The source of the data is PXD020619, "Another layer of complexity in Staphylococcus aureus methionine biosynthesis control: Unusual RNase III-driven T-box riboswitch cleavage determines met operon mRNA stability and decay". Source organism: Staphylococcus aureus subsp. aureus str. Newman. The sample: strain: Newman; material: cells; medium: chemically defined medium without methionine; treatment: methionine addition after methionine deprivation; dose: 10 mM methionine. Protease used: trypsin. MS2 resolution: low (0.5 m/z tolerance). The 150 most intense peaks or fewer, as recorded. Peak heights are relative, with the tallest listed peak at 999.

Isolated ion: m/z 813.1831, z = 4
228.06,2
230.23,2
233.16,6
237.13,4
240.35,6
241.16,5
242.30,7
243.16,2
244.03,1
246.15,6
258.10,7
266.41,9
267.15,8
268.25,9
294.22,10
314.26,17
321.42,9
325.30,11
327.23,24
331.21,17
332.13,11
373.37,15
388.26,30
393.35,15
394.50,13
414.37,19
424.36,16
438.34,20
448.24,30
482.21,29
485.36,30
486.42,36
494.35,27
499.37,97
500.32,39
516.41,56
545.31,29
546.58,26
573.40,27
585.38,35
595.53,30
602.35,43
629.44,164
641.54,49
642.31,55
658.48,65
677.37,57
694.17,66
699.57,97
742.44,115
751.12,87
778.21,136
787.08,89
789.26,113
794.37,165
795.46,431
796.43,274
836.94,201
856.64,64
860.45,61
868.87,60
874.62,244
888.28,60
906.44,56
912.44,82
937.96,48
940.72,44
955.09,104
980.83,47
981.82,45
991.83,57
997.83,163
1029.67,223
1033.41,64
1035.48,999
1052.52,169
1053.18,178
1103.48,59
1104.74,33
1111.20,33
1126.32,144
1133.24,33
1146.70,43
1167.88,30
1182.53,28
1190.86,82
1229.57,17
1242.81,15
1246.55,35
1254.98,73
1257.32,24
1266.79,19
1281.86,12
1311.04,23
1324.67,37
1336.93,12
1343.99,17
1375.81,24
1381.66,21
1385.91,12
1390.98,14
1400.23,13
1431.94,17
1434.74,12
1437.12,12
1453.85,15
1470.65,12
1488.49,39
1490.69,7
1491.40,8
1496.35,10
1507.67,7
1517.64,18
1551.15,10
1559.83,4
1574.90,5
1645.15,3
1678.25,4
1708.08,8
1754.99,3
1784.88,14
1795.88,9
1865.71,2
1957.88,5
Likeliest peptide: LKTGQETEINAPGPHITSTQFEQLLQQIK (confidence 0.99)
Elemental formula: C143H233N39O47
Theoretical neutral mass: 3248.7041 Da
Precursor error: -0.2 ppm
Share of listed intensity explained: 48%
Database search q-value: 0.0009
From protein: Tagatose-6-phosphate kinase (fruB, A0A0H3KF02)
Taxon: Staphylococcus aureus
Measured neutral mass: 3248.703 Da
Order not shown by the fragments: L1-A11, P12-S18, T19-Q20, Q27-I28
Assignments: y3 (388.26), y4-NH3 (499.37), y4-NH3+i (500.32), y4 (516.41), y5 (629.44), y6 (742.44), y20³⁺ or b21³⁺ (751.12), b15-H2O²⁺ (778.21), b22³⁺ (794.37), b23³⁺ (836.94), b24³⁺ (874.62), b25³⁺ (912.44), b18²⁺ (937.96), b26³⁺ (955.09), b27³⁺ or y27-H2O³⁺ (997.83), y18²⁺ (1033.41), b28³⁺ (1035.48), b20²⁺ (1052.52), b21²⁺ (1126.32), y9 (1146.70), b22²⁺ (1190.86), b24²⁺ (1311.04), y11 (1375.81)